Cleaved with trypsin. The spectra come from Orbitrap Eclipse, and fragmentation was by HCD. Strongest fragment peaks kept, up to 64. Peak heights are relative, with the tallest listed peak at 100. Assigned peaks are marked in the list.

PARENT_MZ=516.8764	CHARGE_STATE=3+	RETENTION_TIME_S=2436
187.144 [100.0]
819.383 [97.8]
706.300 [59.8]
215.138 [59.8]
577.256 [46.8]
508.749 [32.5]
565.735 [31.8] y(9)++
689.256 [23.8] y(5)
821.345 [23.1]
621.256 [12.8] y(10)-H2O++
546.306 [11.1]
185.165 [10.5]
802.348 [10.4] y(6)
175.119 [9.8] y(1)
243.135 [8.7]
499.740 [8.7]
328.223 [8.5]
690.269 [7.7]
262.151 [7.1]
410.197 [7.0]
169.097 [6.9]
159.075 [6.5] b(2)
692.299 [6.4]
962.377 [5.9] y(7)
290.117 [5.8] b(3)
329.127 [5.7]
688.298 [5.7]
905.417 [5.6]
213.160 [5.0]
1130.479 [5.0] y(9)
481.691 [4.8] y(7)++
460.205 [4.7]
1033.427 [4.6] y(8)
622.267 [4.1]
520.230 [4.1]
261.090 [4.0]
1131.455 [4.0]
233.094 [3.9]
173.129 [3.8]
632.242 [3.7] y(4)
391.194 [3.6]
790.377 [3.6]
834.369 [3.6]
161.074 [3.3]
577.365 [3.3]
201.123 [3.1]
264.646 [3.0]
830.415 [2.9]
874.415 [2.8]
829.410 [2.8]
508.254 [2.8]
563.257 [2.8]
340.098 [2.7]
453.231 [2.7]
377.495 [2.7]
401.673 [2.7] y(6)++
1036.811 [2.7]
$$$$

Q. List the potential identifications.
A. TGMEPAC[Carbamidomethyl]LGC[Carbamidomethyl]C[Carbamidomethyl]HR
Est. probability: 99%
Probable co-eluting peptide: TLLEGEESR (2+), giving 215.138 is b(2) | 262.151 is y(2) | 328.223 is b(3) | 391.194 is y(3) | 577.256 is y(5) | 706.300 is y(6) | 819.383 is y(7)